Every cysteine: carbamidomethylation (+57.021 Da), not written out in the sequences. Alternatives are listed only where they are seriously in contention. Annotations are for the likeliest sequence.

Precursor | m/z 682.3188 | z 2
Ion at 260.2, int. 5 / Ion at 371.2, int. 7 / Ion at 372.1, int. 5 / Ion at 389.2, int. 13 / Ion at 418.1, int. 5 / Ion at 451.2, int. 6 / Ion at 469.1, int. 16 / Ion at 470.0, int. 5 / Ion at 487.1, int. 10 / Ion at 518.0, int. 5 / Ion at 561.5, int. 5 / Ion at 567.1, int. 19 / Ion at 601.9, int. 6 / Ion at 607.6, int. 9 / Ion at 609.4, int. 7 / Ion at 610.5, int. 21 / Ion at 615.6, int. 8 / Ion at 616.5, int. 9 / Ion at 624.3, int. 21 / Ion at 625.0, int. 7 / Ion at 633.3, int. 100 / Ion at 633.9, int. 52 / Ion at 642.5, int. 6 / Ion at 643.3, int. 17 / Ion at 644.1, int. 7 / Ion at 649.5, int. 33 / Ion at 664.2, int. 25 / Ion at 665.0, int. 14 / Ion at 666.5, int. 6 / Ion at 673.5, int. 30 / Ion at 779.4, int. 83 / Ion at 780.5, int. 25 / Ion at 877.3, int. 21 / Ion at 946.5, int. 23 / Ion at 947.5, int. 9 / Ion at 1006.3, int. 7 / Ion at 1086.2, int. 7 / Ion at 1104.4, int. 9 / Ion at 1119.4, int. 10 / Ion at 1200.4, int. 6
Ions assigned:
260.2	y2
389.2	y3
779.4	y7
946.5	y8
610.5	y10(2+)
418.1	b4
1104.4	b10
371.2	y3-H2O
518.0	y9-H3PO4(2+)
561.5	y10-H3PO4(2+)
487.1	b5-H3PO4
567.1	b5-H2O
664.2	b6-H2O
877.3	b9-H3PO4
1200.4	b11-NH3
633.3	precursor-H3PO4(2+)
673.5	precursor-H2O(2+)
780.5	y7 13C
947.5	y8 13C
Potential peptides:
* GSSWS[+79.9663]PPPVEIK (very strong, 99%)
Mods: phosphorylation on S5; Formula: C59H91N14O21P; Theoretical neutral mass: 1362.6221 Da; Intensity explained: 62%; Backbone bonds with an ion: 5 of 11; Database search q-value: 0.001; Observed mass: 1362.623 Da; Order not fixed by the main ion series: G1-S2, S3-W4, P6-V9, I11-K12

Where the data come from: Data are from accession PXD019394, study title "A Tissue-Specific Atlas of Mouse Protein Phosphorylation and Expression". The sample was prepared from Mus musculus. Sample details: run type: fraction series; material: testis; extract: phosphopeptides, SCX-IMAC enrichment; fraction: 4. Digest: trypsin. The measurements used LTQ Orbitrap as the mass spectrometer and CID for fragmentation. Fragments were measured at unit resolution, so match them within 0.5 m/z.